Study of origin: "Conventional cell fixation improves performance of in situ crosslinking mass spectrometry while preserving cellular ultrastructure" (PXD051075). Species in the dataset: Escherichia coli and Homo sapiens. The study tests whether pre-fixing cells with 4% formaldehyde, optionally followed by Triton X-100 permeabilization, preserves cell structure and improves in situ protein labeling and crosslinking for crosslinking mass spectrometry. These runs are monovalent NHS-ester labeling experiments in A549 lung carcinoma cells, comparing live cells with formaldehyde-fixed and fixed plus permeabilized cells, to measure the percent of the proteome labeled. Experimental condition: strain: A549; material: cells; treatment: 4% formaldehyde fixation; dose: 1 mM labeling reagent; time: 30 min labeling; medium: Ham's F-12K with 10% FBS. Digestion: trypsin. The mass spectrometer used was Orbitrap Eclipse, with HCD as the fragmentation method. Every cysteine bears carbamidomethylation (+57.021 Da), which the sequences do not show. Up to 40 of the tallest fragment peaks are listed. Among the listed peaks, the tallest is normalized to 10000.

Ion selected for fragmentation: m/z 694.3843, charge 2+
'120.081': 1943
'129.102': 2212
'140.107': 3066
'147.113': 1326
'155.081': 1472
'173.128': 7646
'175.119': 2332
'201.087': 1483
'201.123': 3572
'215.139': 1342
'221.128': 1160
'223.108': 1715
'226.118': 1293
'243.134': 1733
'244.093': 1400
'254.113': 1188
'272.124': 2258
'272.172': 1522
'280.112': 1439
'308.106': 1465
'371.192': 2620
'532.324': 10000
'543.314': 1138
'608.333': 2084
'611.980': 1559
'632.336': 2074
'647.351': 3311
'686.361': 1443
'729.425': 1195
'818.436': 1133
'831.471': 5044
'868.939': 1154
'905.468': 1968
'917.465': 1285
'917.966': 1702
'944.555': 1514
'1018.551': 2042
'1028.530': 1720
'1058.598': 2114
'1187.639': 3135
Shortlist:
* TVENIK(+56.03)DPLFR (prob. 90%)
Formula: C63H102N16O19
Mass error: +2.4 ppm
Matched intensity: 47%
Cleavages seen: 7 of 10
From protein: Cytoplasmic dynein 1 heavy chain 1 (DYNC1H1, Q14204)
Protein positions: 4401-4411
Species: Homo sapiens
Identified fragments:
- 175.119: y_1
- 532.324: y_4
- 647.351: y_5
- 831.471: y_6
- 944.555: y_7
- 1058.598: y_8
- 1187.639: y_9
- 201.123: b_2
- 173.128: a_2
- 244.093: internal EN
- 120.081: F immonium